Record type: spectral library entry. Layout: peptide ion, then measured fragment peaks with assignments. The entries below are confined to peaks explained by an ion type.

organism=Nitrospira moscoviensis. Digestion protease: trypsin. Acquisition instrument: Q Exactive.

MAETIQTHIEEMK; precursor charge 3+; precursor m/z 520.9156
110.071   19 <imm H>
129.102   100 <y1-H2O>
130.085   17 <y1-NH3>
147.112   24 <y1>
175.089   30 <a2>
203.083   13 <b2>
278.152   13 <y2>
284.124   9 <AET-H2O internal>
302.133   24 <AET internal>
536.238   8 <y4>
649.325   7 <y5>
786.377   7 <y6>
887.427   11 <y7>
1015.470   8 <y8>
Assignment confidence: high, 99%

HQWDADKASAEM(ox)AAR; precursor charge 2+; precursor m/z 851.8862
175.120   19 <y1>
248.115   35 <b2-H2O>
249.099   59 <b2-NH3>
266.125   100 <b2>
434.191   13 <b3-H2O>
567.233   16 <b4>
687.345   18 <y7-CH4SO>
751.353   11 <y7>
753.304   10 <b6>
758.382   20 <y8-CH4SO>
819.891   25 <precursor-CH4SO^2>
822.384   19 <y8>
886.484   30 <y9-CH4SO>
950.491   13 <y9>
1072.550   22 <y11-CH4SO>
1136.549   16 <y11>
1187.568   25 <y12-CH4SO>
1251.560   10 <y12>
1373.651   58 <y13-CH4SO>
1437.633   12 <y13>
Assignment confidence: high, 99%